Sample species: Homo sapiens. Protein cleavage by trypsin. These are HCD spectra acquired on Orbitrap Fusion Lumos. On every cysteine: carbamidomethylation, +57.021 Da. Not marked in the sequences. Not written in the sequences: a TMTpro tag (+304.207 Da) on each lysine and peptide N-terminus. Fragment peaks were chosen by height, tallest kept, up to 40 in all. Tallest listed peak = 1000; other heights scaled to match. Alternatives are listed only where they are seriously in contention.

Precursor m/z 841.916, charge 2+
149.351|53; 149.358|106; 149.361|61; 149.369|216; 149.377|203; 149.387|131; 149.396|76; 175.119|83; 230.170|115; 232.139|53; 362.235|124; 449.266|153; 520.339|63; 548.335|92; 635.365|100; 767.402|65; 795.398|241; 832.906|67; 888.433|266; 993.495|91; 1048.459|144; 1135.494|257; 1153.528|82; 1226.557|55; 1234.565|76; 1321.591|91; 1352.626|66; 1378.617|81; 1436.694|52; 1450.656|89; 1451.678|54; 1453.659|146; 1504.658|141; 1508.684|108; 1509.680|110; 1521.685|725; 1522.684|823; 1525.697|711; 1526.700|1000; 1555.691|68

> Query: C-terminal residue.
Arginine (R).

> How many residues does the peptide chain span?
The peptide is 13 residues long.

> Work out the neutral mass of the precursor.
With 1.00728 as the proton mass, (m/z − 1.00728) × 2 = 1681.817 Da.

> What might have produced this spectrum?
GSVSCPTCQAVGR 0.99

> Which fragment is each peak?
175.119 is y1; 232.139 is y2; 888.433 is y8; 1048.459 is y9; 1135.494 is y10; 1234.565 is y11; 1321.591 is y12; 362.235 is b1; 449.266 is b2; 548.335 is b3; 635.365 is b4; 795.398 is b5; 993.495 is b7; 1153.528 is b8; 1352.626 is b10; 1451.678 is b11; 520.339 is a3; 767.402 is a5; 832.906 is prec-H2O²⁺

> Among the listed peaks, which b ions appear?
b1, b2, b3, b4, b5, b7, b8, b10 and b11.

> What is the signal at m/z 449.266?
m/z 449.266 is labelled b2, which refers to the first 2 residues (GS), charge 1+.

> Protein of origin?
Zinc finger protein 512 (ZNF512, Q96ME7), residues 167 to 179.